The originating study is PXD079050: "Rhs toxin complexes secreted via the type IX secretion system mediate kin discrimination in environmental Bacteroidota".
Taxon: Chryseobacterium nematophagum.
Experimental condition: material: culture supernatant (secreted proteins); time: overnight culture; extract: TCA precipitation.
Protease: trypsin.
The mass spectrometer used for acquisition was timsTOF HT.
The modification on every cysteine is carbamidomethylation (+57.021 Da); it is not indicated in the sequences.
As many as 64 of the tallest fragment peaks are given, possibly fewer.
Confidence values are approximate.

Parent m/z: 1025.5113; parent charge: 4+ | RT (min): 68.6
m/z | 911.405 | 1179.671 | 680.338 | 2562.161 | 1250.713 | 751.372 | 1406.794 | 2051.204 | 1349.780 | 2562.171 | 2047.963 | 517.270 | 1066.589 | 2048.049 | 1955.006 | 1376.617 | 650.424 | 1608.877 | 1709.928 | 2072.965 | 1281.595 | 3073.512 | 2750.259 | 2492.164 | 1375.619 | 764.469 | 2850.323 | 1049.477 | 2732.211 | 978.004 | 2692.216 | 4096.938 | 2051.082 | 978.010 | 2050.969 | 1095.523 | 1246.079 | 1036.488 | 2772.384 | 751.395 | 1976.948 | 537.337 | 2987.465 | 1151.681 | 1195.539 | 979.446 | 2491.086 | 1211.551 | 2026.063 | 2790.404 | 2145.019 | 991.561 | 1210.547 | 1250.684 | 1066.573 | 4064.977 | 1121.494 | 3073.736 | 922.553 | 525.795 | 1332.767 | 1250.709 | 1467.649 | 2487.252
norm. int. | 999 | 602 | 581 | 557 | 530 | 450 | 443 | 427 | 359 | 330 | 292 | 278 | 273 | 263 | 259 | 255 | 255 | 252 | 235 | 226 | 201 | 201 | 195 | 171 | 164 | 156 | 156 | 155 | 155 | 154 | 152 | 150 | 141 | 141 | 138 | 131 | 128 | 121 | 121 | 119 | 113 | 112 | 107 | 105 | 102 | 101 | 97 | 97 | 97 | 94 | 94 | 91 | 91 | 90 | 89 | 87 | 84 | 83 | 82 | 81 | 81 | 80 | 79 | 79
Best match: IPNLLVNGTSGIAVGMATNMAPHNLSESVDAICAYIDNR
Match probability: 0.95
Mods: only the fixed ones; Chemical formula: C174H284N50O58S3; Error: +4.6 ppm; Share of listed intensity explained: 62%; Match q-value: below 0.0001; From protein: DNA gyrase subunit A (gyrA, A0A3M7L6D1); Species: Chryseobacterium nematophagum; Neutral mass: 4098.016 Da
What each peak is:
517.27: y4
537.34: internal PNLLV
650.42: b6
680.34: y5
751.37: y6
764.47: b7
911.41: y7
922.55: b9
991.56: b10-H2O
1066.59: b11
1095.52: y9
1151.68: a12
1179.67: b12
1195.54: y21 2+
1210.55: y10
1211.55: y10 13C
1246.08: y22 2+
1250.71: b13
1281.60: y23 2+
1332.77: b14-NH3
1349.78: b14
1375.62: y25 2+
1406.79: b15
1608.88: b17
1709.93: b18
1955.01: b20
1976.95: y17
2026.06: b21
2145.02: y19
2487.25: b25
2491.09: y22
2562.17: y23
2732.21: y25-H2O
2750.26: y25
2772.38: b28-H2O
2790.40: b28
2987.47: b30-NH3